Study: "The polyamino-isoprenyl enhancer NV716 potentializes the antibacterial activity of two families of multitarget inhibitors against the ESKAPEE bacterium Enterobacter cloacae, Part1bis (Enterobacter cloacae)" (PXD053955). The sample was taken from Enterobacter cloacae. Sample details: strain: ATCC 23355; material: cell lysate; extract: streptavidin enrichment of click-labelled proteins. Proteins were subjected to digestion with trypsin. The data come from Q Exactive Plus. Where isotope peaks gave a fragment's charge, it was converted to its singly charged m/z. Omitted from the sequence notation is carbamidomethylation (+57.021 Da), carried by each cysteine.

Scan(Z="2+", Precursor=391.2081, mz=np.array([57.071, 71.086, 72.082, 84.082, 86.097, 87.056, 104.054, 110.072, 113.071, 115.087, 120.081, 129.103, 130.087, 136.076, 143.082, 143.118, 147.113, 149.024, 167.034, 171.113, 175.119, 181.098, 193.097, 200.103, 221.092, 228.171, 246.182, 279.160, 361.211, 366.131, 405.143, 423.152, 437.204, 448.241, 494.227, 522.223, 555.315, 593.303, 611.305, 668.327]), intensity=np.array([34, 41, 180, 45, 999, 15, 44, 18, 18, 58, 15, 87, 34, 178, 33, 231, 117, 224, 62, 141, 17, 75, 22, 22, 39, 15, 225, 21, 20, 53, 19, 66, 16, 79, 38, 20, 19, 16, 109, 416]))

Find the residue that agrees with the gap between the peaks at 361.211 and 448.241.
For a gap of 87.030, the match is serine (S), with residue mass 87.032.

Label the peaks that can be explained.
147.11 = y1; 246.18 = y2; 361.21 = y3; 448.24 = y4; 611.31 = y5; 668.33 = y6; 171.11 = b2; 129.10 = y1-18; 130.09 = y1-17; 228.17 = y2-18; 143.12 = a2; 193.10 = GY-28 internal; 221.09 = GY internal; 366.13 = YSD internal; 423.15 = GYSD internal; 72.08 = Imm-V; 84.08 = Imm-K-17; 86.10 = Imm-L/I; 136.08 = Imm-Y

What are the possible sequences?
  LGYSDVK - 99%

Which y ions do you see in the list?
y1, y2, y3, y4, y5 and y6.

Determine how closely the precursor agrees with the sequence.
-0.2 ppm, based on a calculated m/z of 391.2082.